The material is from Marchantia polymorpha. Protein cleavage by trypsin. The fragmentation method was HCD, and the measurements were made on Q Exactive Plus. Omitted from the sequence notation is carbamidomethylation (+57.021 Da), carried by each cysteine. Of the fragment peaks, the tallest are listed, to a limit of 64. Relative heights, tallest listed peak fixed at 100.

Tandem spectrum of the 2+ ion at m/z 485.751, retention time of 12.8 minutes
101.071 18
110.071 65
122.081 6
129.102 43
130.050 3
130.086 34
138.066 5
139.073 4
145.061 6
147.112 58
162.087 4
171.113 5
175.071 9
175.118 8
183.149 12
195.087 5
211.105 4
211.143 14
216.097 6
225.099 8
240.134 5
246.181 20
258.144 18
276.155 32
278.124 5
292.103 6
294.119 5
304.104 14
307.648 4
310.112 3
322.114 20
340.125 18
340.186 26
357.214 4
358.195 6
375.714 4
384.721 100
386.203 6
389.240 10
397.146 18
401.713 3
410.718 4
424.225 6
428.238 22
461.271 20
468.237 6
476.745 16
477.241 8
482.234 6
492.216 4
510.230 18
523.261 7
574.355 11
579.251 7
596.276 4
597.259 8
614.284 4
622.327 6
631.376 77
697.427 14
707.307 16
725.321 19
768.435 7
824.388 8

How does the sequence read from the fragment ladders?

Given a precursor m/z of 485.751 and a charge of 2+, the neutral mass equals 969.487 Da.

Reading the y ions from the C-terminus, with water plus a proton (19.018) as the start:
y1 147.112: +128.094 = K
y2 246.181: +99.069 = V
y4 461.271: +215.090 = a gap that could be N + T, or Q + S
y5 574.355: +113.084 = L/I
y6 631.376: +57.021 = G
y7 768.435: +137.059 = H
Step from the last y ion to MH+: 202.06 = a gap that could be A + M, or D + S

b ladder from the N-terminus, baseline proton = 1.007:
b? 340.125: +339.118 = unidentified residues
b? 397.146: +57.021 = G
b? 510.230: +113.084 = L/I
b? 597.259: +87.029 = S
b? 725.321: +128.062 = Q
b? 824.388: +99.067 = V
(MH+ - H2O) less the final b ion: 128.10 = K

These steps get as far as [202.06]HGLSQVK, leaving the gaps open. Each L may be isoleucine.

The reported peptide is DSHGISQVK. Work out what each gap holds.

Gap 202.06 -> DS (202.059)
The peptide's calculated mass is 969.488 Da.

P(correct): 0.99
Peak assignments: 101.071: imm Q, 110.071: imm H, 129.102: y1-18, 130.086: y1-17, 147.112: y1, 171.113: internal GI, 175.071: a2, 195.087: internal HG, 216.097: internal SQ, 225.099: internal SH, 240.134: internal GIS-18, 246.181: y2, 258.144: internal GIS, 322.114: b3-18, 340.125: b3, 357.214: y3-17, 375.714: y7-18^2, 384.721: y7^2, 386.203: internal GISQ, 397.146: b4, 428.238: y8^2, 461.271: y4, 476.745: p-18^2, 477.241: p-17^2, 482.234: a5, 492.216: b5-18, 510.230: b5, 574.355: y5, 579.251: b6-18, 597.259: b6, 631.376: y6, 707.307: b7-18, 725.321: b7, 768.435: y7, 824.388: b8